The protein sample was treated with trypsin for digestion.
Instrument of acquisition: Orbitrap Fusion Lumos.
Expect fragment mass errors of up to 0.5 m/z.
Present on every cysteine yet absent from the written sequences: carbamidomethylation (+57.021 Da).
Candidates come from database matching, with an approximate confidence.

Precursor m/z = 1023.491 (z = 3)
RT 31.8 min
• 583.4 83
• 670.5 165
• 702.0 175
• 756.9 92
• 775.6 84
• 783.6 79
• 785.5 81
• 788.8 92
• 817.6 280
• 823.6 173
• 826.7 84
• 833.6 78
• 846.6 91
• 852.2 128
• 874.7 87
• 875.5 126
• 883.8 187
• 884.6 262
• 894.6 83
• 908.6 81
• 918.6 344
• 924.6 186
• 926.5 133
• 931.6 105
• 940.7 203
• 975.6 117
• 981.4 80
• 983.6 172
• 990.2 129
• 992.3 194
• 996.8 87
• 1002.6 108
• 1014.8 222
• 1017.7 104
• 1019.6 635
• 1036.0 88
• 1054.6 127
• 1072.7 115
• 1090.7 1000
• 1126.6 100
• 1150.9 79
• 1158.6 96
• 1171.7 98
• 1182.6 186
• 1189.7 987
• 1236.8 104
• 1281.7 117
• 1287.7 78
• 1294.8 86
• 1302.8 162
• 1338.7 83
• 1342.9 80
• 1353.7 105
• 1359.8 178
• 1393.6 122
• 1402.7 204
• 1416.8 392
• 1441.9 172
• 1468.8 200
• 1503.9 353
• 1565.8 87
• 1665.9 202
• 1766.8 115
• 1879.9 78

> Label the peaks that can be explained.
583.4 → y5
670.5 → y6 +S
817.6 → y7 +F
918.6 → y8 +T
1019.6 → y9 +T
1090.7 → y10 +A
1189.7 → y11 +V
1302.8 → y12 +I
1359.8 → y13 +G
1416.8 → y14 +G
1503.9 → y15 +S
823.6 → b7
924.6 → b8 +T
1158.6 → b10 +SM[+15.9949]
1287.7 → b11 +E
1402.7 → b12 +D
702.0 → b12²⁺
1565.8 → b13 +Y
783.6 → b13²⁺
1766.8 → b16 +SGG
883.8 → b16²⁺
1879.9 → b17 +I
940.7 → b17²⁺
990.2 → b18²⁺ +V
1126.6 → b21²⁺ +ATT
1002.6 → y9-NH3
846.6 → b15-H2O²⁺
931.6 → b17-H2O²⁺
983.6 → a9
1017.7 → prec-H2O³⁺

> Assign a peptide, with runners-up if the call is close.
* KHVEDTLTSM[+15.9949]EDYSGGIVATTFSSHIAR 0.99